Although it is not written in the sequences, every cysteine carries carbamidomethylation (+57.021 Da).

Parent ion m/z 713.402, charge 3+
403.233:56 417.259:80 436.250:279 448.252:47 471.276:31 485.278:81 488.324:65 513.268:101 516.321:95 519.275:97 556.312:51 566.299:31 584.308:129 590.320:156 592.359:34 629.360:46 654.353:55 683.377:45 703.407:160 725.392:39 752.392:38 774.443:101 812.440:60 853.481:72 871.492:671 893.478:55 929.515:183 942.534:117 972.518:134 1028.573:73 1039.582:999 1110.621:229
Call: VFVGLPTTGGVAPAPAIAATEAK - confident, 99%
Modifications: none; Chemical formula: C98H160N24O29; Matched intensity: 78%; Cleavages seen: 11 of 22; Order taken from the database: V1-G4, P6-G10, A19-K23
Ions assigned: 403.233: b4, 436.250: y9++, 488.324: a5, 513.268: internal-PTTGGV, 516.321: b5, 519.275: y5, 590.320: y6, 703.407: y7, 774.443: y8, 853.481: y9-H2O, 871.492: y9, 929.515: b10, 942.534: y10, 1028.573: b11, 1039.582: y11, 1110.621: y12

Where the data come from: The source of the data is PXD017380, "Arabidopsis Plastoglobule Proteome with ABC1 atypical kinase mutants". Origin (species): Arabidopsis thaliana. Conditions of this sample: strain: Col-0; time: 2.5 weeks growth; medium: soil, 16 hour photoperiod. The sample was digested using trypsin. These spectra were measured on Q Exactive.